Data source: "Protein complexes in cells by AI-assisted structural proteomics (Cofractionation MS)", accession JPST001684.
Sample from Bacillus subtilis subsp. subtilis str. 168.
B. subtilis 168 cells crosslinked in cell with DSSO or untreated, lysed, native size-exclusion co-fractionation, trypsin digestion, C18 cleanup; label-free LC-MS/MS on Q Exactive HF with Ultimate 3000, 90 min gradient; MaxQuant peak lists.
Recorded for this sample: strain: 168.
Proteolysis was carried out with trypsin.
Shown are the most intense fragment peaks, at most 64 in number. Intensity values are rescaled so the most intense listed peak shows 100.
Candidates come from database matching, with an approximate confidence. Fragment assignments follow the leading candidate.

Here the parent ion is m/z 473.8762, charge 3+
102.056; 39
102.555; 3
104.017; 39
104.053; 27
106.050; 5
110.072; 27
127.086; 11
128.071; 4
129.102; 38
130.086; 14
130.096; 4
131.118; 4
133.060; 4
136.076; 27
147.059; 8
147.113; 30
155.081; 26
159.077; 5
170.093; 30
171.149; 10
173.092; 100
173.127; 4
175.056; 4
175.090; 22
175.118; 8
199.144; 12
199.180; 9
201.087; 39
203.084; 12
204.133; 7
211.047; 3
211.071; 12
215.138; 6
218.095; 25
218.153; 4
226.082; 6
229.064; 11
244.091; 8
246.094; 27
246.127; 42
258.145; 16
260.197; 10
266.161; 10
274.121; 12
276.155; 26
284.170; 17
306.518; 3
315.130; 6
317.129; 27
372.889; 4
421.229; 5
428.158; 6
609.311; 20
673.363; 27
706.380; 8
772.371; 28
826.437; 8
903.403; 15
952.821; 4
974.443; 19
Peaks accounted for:
* 147.113 = y(1) +K
* 284.170 = y(2) +H
* 421.229 = y(3) +H
* 609.311 = y(5) +ST
* 772.371 = y(6) +Y
* 903.403 = y(7) +M
* 974.443 = y(8) +A
* 201.087 = b(2) +AE
* 315.130 = b(3) +N
* 129.102 = y(1)-H2O
* 130.086 = y(1)-NH3
* 266.161 = y(2)-H2O
* 428.158 = b(4)-H2O
* 173.092 = a(2)
* 317.129 = internal NMA
* 102.056 = Imm-E
* 104.053 = Imm-M
* 110.072 = Imm-H
* 136.076 = Imm-Y
Best hit: AENMAMYSTHHK
Estimated confidence: 99%
Chemical formula: C59H90N18O19S2
Mass error: -0.2 ppm
Backbone bonds with an ion: 9 of 11
Protein match: Ferredoxin--NADP reductase 1 (ycgT, O31475)
Species: Bacillus subtilis